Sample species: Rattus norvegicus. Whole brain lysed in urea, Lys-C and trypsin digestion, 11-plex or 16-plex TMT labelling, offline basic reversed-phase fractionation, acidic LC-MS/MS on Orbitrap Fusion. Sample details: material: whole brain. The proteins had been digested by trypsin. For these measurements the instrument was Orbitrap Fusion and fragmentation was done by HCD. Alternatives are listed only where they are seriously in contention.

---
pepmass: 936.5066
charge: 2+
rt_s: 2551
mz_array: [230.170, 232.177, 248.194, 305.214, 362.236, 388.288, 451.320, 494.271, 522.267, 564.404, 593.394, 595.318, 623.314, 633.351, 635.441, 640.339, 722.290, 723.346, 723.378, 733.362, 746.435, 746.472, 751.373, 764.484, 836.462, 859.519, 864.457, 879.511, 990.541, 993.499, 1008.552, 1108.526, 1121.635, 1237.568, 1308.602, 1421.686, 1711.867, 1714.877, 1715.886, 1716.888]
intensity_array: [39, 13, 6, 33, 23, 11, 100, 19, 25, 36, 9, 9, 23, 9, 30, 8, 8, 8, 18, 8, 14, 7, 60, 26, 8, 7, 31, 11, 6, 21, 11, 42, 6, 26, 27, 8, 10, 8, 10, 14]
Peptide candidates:
* [TMTpro]-GC[Carbamidomethyl]TQLEDEALK[TMTpro] (99%)
Molecular formula: C67[13C]14H136N16[15N]4O27S | Calculated monoisotopic mass: 1870.9956 Da | Error: +1.6 ppm | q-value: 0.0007
Fragment assignments: 305.214 tag ion, 362.236 b1, 451.320 y1, 494.271 a2, 522.267 b2, 564.404 y2, 595.318 a3, 623.314 b3, 635.441 y3, 723.378 a4, 733.362 b4-H2O, 746.472 y4-H2O, 751.373 b4, 764.484 y4, 836.462 a5, 864.457 b5, 879.511 y5, 990.541 y6-H2O, 993.499 b6, 1008.552 y6, 1108.526 b7, 1121.635 y7, 1237.568 b8, 1308.602 b9, 1421.686 b10